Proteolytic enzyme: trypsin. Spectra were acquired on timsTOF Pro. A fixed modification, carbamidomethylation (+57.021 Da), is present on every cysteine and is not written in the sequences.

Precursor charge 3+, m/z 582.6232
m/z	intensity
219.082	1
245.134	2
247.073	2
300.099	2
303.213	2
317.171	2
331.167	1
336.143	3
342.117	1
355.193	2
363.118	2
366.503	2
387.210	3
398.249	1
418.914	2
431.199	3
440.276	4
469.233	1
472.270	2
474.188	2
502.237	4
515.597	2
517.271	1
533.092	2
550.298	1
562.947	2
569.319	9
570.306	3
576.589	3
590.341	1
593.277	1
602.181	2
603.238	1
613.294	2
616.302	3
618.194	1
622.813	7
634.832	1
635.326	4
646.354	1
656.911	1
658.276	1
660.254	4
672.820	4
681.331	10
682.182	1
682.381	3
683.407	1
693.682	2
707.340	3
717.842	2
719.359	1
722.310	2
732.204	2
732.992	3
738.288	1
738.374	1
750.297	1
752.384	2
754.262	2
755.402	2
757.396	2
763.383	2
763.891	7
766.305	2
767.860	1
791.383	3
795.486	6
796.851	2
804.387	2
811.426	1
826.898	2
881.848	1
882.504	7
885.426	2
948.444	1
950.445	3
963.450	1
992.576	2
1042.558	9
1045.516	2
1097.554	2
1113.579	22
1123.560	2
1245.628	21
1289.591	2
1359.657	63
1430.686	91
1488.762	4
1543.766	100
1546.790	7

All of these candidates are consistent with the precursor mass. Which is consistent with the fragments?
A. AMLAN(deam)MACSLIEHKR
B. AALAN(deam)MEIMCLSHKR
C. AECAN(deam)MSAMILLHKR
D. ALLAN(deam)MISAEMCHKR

Answer A: AMLAN(deam)MACSLIEHKR.

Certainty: near certain, 99%
Marked peaks: 245.134 [internal ML], 303.213 [y2], 363.118 [internal MAC], 387.210 [b4], 398.249 [y6^2], 431.199 [internal MLAN(deam)], 440.276 [y3], 502.237 [b5], 569.319 [y4], 622.813 [y10^2], 707.340 [y12-17^2], 763.383 [y13-18^2], 763.891 [y13-17^2], 795.486 [y6], 882.504 [y7], 1042.558 [y8], 1113.579 [y9], 1359.657 [y11], 1430.686 [y12], 1543.766 [y13]